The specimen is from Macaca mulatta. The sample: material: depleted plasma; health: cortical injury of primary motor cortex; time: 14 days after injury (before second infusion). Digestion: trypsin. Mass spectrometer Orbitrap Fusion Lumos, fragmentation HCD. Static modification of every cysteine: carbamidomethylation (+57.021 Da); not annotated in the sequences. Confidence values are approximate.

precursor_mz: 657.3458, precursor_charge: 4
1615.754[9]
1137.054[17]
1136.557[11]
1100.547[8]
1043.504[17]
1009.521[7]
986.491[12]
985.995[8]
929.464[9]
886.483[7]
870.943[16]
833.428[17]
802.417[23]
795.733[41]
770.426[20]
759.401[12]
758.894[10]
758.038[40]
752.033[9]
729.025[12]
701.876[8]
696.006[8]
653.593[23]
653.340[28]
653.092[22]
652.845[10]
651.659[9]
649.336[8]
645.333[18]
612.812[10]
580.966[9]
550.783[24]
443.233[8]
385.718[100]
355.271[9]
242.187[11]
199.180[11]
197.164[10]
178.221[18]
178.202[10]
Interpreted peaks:
- 770.426: y7
- 385.718: y7^2
- 443.233: y8^2
- 645.333: y11^2
- 701.876: y12^2
- 758.894: y13^2
- 802.417: y14^2
- 870.943: y15^2
- 580.966: y15^3
- 985.995: y17^2
- 1043.504: y18^2
- 696.006: y18^3
- 729.025: y19^3
- 1136.557: y20^2
- 758.038: y20^3
- 795.733: y21^3
- 833.428: y22^3
- 242.187: b2
- 355.271: b3
- 886.483: b8
- 612.812: b11^2
- 652.845: p-H2O^4
- 653.092: p-NH3^4
- 653.340: p-NH3^4 isotope
- 653.593: p-NH3^4 2nd isotope
- 759.401: y13^2 isotope
- 986.491: y17^2 isotope
- 1137.054: y20^2 isotope
Candidate: KLISVDTEHSNIYLQN[+0.9840]GPDRIGR
Match probability: 99%
Competing matches: none close
PTMs: deamidation on N16
Molecular formula: C113H184N34O38
Precursor mass error: +1.1 ppm
Explained intensity: 80%
Bonds covered: 13 of 22
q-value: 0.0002
Measured neutral mass: 2625.354 Da
Order taken from the database: T7-E8, Y13-Q15, G17-R23